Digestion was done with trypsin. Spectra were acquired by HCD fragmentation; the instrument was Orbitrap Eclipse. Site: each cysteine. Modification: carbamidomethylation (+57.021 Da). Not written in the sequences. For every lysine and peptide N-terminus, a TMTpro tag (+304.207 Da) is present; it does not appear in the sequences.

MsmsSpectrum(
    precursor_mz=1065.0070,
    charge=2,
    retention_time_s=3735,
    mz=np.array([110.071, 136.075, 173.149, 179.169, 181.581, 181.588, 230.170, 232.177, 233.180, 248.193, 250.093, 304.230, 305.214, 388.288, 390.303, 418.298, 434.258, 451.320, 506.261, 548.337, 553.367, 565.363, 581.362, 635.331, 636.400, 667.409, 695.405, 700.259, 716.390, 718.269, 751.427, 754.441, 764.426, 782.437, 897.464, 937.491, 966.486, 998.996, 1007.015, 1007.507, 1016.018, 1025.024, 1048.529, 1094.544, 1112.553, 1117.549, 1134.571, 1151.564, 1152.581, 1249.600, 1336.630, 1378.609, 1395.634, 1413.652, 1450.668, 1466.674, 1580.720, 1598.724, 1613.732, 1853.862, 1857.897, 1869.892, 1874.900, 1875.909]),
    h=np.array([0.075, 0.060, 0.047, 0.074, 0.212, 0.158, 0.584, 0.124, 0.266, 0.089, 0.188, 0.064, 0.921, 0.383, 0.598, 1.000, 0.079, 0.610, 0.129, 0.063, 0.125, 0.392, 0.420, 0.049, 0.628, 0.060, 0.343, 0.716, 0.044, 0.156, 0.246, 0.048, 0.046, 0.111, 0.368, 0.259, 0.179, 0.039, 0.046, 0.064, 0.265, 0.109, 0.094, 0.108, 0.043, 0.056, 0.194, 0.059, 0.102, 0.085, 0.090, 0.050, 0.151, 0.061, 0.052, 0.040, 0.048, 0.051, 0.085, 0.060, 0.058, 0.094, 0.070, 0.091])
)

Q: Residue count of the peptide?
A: Residue count: 13.

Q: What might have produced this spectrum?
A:
1. LYNSDS(ph)QGEDANK (confidence 99%)

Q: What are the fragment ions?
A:
b1+	418.298
intact tag	305.214
y3+	636.400
y1+	451.320
a1+	390.303
b2+	581.362
y2+	565.363
b5+	897.464
b3+	695.405
prec-H3PO4++	1016.018
y6+	937.491
y4+	751.427
y8-H3PO4+	1134.571
b6-H3PO4+	966.486
b10-H3PO4+	1395.634
a2+	553.367
b4+	782.437
b7-H3PO4+	1094.544
y7-NH3+	1048.529
y10-H3PO4+	1336.630
y9-H3PO4+	1249.600
y12-H3PO4+	1613.732
y2-NH3+	548.337
Imm-Y	136.075
a3+	667.409
b8-H3PO4+	1151.564
y11-H3PO4+	1450.668
b12-H3PO4+	1580.720
a4+	754.441
b4-H2O+	764.426
b11-H3PO4+	1466.674